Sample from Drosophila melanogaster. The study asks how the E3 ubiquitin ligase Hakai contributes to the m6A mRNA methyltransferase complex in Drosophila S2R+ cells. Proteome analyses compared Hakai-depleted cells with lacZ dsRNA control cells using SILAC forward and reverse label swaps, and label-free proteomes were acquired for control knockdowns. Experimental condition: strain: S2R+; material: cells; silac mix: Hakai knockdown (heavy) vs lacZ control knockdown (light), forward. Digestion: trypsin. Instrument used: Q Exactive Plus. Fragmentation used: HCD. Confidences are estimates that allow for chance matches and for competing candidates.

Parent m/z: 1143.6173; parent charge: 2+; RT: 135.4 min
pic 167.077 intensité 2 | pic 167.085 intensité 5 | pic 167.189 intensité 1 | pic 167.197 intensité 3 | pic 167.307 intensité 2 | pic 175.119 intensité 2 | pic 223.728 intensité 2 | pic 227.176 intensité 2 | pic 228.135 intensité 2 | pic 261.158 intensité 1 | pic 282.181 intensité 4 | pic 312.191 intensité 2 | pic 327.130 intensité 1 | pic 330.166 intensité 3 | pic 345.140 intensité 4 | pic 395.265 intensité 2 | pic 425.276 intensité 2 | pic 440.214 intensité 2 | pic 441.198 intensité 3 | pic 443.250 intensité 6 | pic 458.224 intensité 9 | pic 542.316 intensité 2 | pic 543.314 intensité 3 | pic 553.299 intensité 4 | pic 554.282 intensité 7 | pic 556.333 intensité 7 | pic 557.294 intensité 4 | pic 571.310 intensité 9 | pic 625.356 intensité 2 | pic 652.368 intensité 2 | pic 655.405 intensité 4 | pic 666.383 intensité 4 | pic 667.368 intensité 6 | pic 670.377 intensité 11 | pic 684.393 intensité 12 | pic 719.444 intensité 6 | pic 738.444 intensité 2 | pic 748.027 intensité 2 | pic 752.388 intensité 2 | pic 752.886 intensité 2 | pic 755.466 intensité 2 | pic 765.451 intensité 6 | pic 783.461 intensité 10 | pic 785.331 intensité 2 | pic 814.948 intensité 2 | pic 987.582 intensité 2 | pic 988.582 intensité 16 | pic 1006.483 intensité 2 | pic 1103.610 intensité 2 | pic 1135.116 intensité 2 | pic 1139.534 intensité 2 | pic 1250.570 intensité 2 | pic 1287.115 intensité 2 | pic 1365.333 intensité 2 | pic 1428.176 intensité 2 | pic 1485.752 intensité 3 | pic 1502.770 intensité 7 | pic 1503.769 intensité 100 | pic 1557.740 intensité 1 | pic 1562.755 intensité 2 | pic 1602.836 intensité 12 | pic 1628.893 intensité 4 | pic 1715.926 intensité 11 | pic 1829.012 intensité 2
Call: QTDLILVPSSEDPTAPNILPR(+10), firm, 99%
Modifications: a heavy SILAC label on R21
Precursor error: +2.5 ppm
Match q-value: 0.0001
Protein: DNA polymerase epsilon subunit 2 (PolE2, Q9VRQ7)
Location: 354-374
Residues whose order the peaks leave open: Q1-D3, P8-E11, P13-A15, P16-I18, P20-R21
Explained peaks: int LI (227.176), int NI (228.135), y2 (282.181), b3-H2O (327.130), int TDL (330.166), b3 (345.140), y3 (395.265), b4-H2O (440.214), b4-NH3 (441.198), int TDLI (443.250), b4 (458.224), a5 (543.314), b5-H2O (553.299), b5-NH3 (554.282), b5 (571.310), b6-H2O (666.383), b6-NH3 (667.368), b6 (684.393), y6 (719.444), y14++ (752.388), y14++ isotope (752.886), a7 (755.466), b7-H2O (765.451), b7 (783.461), y9 (988.582), y10 (1103.610), y14-H2O (1485.752), y14 (1503.769), y15 (1602.836), y16 (1715.926), y17 (1829.012)